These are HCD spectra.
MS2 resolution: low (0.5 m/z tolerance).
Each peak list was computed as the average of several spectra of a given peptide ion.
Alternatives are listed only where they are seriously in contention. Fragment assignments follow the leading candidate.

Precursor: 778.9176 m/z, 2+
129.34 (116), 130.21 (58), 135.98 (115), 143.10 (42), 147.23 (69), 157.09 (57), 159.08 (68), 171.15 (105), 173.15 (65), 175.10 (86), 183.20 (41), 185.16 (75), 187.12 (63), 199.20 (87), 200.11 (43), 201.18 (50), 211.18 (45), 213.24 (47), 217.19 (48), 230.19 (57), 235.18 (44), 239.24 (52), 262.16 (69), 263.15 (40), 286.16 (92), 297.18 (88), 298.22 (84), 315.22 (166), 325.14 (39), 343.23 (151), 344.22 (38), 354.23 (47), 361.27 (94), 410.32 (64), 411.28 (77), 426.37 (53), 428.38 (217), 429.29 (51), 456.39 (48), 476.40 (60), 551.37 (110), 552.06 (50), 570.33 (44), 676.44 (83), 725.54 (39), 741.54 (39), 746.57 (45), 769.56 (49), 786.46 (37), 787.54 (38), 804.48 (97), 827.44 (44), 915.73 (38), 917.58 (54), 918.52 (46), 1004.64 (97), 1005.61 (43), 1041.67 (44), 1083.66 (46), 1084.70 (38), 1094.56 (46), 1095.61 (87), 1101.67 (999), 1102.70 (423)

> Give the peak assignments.
* 175.10 = y1 +R
* 262.16 = y2 +S
* 361.27 = y3 +V
* 476.40 = y4 +D
* 676.44 = y6 +SL
* 804.48 = y7 +Q
* 917.58 = y8 +L
* 1004.64 = y9 +S
* 1101.67 = y10 +P
* 551.37 = y10^2
* 171.15 = b2 +LG
* 286.16 = b3 +D
* 343.23 = b4 +G
* 456.39 = b5 +L
* 157.09 = y1-H2O
* 786.46 = y7-H2O
* 787.54 = y7-NH3
* 1083.66 = y10-H2O
* 325.14 = b4-H2O
* 143.10 = a2
* 315.22 = a4
* 428.38 = a5
* 1005.61 = y9 13C
* 1102.70 = y10 13C

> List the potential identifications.
LGDGLPSLQSLDVSR 99%

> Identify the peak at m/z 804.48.
The peak at m/z 804.48 is y7: the last 7 residues (QSLDVSR), charge 1+.

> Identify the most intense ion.
For m/z 1101.67, the assignment is y10: the last 10 residues (PSLQSLDVSR), charge 1+.